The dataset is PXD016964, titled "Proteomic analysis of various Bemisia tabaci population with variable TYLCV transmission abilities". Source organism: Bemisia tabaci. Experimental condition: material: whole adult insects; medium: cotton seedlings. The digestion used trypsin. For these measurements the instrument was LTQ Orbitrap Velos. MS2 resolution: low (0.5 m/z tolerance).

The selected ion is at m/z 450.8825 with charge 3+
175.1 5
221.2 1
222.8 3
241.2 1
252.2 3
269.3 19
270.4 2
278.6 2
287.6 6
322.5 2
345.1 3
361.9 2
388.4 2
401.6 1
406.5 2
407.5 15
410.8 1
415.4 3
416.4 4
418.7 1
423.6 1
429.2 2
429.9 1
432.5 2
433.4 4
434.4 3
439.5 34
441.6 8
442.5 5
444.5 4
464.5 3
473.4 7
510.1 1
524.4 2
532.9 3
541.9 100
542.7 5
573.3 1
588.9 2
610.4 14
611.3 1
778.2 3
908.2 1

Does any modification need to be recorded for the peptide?
None.

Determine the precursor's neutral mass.
1349.626 Da, obtained as 3 × (m/z − 1.00728).

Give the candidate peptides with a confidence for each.
MHHQEDELRR (99%)

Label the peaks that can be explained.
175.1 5 y1
221.2 1 ?
222.8 3 y3++
241.2 1 ?
252.2 3 ?
269.3 19 b2
270.4 2 ?
278.6 2 ?
287.6 6 ?
322.5 2 ?
345.1 3 ?
361.9 2 ?
388.4 2 ?
401.6 1 ?
406.5 2 ?
407.5 15 y9+++
410.8 1 ?
415.4 3 ?
416.4 4 ?
418.7 1 ?
423.6 1 ?
429.2 2 ?
429.9 1 ?
432.5 2 ?
433.4 4 ?
434.4 3 ?
439.5 34 ?
441.6 8 ?
442.5 5 ?
444.5 4 y3
464.5 3 ?
473.4 7 y7++
510.1 1 ?
524.4 2 ?
532.9 3 y8-H2O++
541.9 100 y8++
542.7 5 ?
573.3 1 ?
588.9 2 ?
610.4 14 y9++
611.3 1 ?
778.2 3 b6
908.2 1 ?

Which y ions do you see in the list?
y1, y3, y7, y8 and y9.

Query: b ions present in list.
b2 and b6.

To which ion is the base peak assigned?
The signal at m/z 541.9 corresponds to y8++, namely the last 8 residues (HQEDELRR), charge 2+.